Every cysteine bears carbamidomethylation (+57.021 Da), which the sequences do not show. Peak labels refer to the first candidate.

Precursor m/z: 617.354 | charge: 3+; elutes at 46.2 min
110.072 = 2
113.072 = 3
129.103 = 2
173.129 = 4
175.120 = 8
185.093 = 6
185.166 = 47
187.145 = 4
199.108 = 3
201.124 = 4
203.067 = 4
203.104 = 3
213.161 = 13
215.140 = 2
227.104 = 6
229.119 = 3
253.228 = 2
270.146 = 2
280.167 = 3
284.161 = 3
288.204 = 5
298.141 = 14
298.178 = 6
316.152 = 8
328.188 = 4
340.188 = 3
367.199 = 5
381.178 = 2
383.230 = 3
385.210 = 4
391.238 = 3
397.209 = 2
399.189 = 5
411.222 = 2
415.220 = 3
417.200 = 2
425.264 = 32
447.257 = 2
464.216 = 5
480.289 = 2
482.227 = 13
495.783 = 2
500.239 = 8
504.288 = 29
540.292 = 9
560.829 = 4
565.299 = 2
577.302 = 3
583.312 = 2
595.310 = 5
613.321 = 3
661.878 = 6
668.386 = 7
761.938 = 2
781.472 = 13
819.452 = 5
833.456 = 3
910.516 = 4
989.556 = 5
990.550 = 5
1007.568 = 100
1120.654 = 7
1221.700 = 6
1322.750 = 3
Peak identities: 175.120 = y1 +R | 288.204 = y2 +L | 425.264 = y3 +H | 540.292 = y4 +D | 668.386 = y5 +K | 781.472 = y6 +L | 391.238 = y6 2+ | 910.516 = y7 +E | 1007.568 = y8 +P | 504.288 = y8 2+ | 1120.654 = y9 +I | 560.829 = y9 2+ | 1221.700 = y10 +T | 1322.750 = y11 +T | 661.878 = y11 2+ | 761.938 = y13 2+ +SL | 819.452 = y14 2+ +D | 213.161 = b2 +VL | 328.188 = b3 +D | 415.220 = b4 +S | 989.556 = y8-H2O | 990.550 = y8-NH3 | 397.209 = b4-H2O | 185.166 = a2 | 173.129 = internal SL-CO | 185.093 = internal TT-H2O | 187.145 = internal LT-CO | 199.108 = internal PE-CO | 201.124 = internal SL | 203.067 = internal DS | 203.104 = internal TT | 215.140 = internal LT | 227.104 = internal PE | 229.119 = internal LD | 298.141 = internal LDS-H2O | 316.152 = internal LDS | 340.188 = internal IPE | 417.200 = internal DSLT | 583.312 = internal PELKD | 110.072 = Imm-H
Proposed peptides: {"VLDSLTTIPELKDHLR": 0.99}
Calculated mass: 1849.0309 Da; Residues the ladder does not order: V1-L2

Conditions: The biological source of the sample is Homo sapiens. Fragmentation = HCD.